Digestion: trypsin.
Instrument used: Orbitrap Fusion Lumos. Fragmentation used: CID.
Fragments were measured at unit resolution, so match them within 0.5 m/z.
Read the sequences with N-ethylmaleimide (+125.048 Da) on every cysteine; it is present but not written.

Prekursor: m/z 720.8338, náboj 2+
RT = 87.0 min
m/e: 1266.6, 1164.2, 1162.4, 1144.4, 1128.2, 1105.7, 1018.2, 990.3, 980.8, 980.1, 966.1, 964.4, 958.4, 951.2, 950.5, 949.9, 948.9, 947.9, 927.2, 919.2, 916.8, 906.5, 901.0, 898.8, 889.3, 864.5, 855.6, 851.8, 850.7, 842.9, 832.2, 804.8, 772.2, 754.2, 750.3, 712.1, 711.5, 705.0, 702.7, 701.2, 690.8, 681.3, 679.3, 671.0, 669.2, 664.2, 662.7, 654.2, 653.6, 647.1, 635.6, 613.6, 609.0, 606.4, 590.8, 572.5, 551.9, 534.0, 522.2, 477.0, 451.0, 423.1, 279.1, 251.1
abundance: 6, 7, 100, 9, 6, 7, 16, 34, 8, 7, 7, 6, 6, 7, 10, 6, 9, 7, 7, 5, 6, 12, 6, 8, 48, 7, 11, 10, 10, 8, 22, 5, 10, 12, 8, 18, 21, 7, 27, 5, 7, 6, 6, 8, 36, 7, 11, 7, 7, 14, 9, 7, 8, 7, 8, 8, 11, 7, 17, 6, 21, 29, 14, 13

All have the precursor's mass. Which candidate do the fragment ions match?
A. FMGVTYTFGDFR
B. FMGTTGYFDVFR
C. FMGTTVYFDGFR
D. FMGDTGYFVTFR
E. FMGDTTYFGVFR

D; FMGDTGYFVTFR.

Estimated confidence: 0.99
Peak assignments:
  251.1 a2
  279.1 b2
  423.1 y3
  451.0 b4
  522.2 y4
  534.0 b5-H2O
  551.9 b5
  609.0 b6
  647.1 y11++
  669.2 y5
  711.5 prec-H2O++
  754.2 b7-H2O
  772.2 b7
  832.2 y6
  889.3 y7
  919.2 b8
  990.3 y8
  1018.2 b9
  1144.4 y10-H2O
  1162.4 y10
  1266.6 b11